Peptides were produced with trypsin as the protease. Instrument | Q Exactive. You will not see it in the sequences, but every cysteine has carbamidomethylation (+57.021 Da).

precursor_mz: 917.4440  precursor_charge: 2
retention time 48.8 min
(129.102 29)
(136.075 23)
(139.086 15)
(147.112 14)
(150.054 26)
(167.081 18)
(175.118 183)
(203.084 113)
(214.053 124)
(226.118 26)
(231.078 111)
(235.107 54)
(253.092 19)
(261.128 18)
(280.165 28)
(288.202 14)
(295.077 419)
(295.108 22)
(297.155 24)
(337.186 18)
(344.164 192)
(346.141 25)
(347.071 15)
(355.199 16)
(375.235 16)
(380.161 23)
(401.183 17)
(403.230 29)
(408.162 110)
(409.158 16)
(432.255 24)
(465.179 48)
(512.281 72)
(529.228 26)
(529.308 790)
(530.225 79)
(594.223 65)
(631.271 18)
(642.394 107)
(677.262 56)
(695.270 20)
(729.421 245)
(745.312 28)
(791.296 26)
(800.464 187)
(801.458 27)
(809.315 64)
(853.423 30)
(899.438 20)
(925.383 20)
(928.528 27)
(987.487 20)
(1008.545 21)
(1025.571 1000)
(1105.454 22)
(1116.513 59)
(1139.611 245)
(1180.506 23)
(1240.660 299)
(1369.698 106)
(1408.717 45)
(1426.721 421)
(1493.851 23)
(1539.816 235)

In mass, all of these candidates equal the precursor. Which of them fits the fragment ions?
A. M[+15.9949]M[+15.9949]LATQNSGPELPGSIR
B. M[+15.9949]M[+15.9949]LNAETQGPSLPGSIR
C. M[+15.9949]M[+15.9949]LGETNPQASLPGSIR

C: M[+15.9949]M[+15.9949]LGETNPQASLPGSIR. Ion types: b and y; matched: 10 for A, 12 for B and 22 for C.

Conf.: secure, 99%
Ions assigned: y1 = 175.12; internal PQ = 226.12; b2-CH4SO = 231.08; internal M[+15.9949]L = 261.13; y2 = 288.20; b2 = 295.08; internal PQA = 297.16; b3-CH4SO = 344.16; internal SLPG = 355.20; y3 = 375.24; a3 = 380.16; b4-CH4SO = 401.18; b3 = 408.16; y4 = 432.26; b4 = 465.18; y5-NH3 = 512.28; y5 = 529.31; b5-CH4SO = 530.23; b5 = 594.22; b6-CH4SO = 631.27; y6 = 642.39; b6-H2O = 677.26; b6 = 695.27; y7 = 729.42; b7-CH4SO = 745.31; b7-H2O = 791.30; y8 = 800.46; b7 = 809.32; y9 = 928.53; y10-NH3 = 1008.55; y10 = 1025.57; b10 = 1105.45; y11 = 1139.61; y12 = 1240.66; y13 = 1369.70; y14-H2O = 1408.72; y14 = 1426.72; y15 = 1539.82